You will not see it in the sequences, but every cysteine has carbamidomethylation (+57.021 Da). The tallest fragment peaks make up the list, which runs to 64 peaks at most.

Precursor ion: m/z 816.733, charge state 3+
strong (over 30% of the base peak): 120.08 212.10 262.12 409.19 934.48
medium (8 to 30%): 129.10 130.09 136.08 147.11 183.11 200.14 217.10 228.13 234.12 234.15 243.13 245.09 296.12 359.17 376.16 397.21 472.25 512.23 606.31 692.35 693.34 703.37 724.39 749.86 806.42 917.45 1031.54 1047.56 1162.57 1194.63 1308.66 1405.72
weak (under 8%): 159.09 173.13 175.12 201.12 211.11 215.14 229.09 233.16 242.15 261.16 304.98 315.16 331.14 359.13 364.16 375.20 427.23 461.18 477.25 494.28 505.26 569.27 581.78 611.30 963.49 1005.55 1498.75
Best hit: FNNFSLNLN(deam)TNHGHILVDYSK
Confidence in the match: 85%
Next best: FNNFSLN(deam)LNTNHGHILVDYSK (prob. 5%); FNNFSLNLNTN(deam)HGHILVDYSK (prob. 5%)
The fragments leave the site open.
Modifications: deamidation on N9
Calculated mass: 2447.1870 Da
Matched intensity: 51%
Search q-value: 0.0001
Fragment assignments for the leading candidate: 120.08 (imm(F)) | 129.10 (y1-H2O) | 130.09 (y1-NH3) | 136.08 (imm(Y)) | 147.11 (y1) | 173.13 (int(SL-CO)) | 183.11 (int(SL-H2O)) | 200.14 (int(LN-CO)) | 201.12 (int(SL)) | 228.13 (int(LN)) | 229.09 (int(NN)) | 234.12 (a2) | 234.15 (y2) | 245.09 (b2-NH3) | 262.12 (b2) | 315.16 (int(SLN)) | 376.16 (b3) | 397.21 (y3) | 512.23 (y4) | 611.30 (y5) | 692.35 (y12²⁺) | 724.39 (y6) | 749.86 (y13²⁺) | 806.42 (y14²⁺) | 963.49 (y17²⁺) | 1031.54 (y9) | 1498.75 (y13)

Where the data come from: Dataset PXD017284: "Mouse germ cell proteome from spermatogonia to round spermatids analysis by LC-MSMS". The sample analysed here came from Mus musculus. Conditions of this sample: material: male germ cells; fraction: fraction 4. Proteolysis: trypsin. Run on Q Exactive HF, fragmented with HCD.